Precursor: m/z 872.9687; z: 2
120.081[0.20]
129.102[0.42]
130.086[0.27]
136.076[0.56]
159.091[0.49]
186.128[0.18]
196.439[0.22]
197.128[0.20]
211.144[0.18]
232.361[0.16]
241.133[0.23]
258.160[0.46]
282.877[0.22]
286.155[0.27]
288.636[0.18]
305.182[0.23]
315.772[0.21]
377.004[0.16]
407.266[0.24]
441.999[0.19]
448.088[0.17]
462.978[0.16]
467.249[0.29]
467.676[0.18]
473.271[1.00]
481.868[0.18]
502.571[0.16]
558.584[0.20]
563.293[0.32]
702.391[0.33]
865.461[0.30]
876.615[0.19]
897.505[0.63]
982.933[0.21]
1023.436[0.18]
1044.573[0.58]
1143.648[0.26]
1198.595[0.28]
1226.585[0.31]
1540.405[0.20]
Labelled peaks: 120.081 [F immonium] | 129.102 [y1-18] | 130.086 [y1-17] | 159.091 [W immonium] | 258.160 [a2] | 286.155 [b2] | 305.182 [y3] | 473.271 [y5] | 897.505 [y9] | 1044.573 [y10] | 1143.648 [y11]
Putative IDs: {"WVSAASVFPVLDPATGK": "very likely"}
Mods: none; Chemical formula: C82H125N19O23; Explained intensity: 42%; Bonds covered: 6 of 16; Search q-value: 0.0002; Taxon: Sparus aurata; Precursor neutral mass: 1743.923 Da; Stretches of unproven order: W1-V2, S3-S6, P9-D12, P13-A14, T15-K17

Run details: organism=Sparus aurata. Conditions of this sample: material: skin mucus; treatment: hypoxia. Enzyme: trypsin. Data acquired on Q Exactive.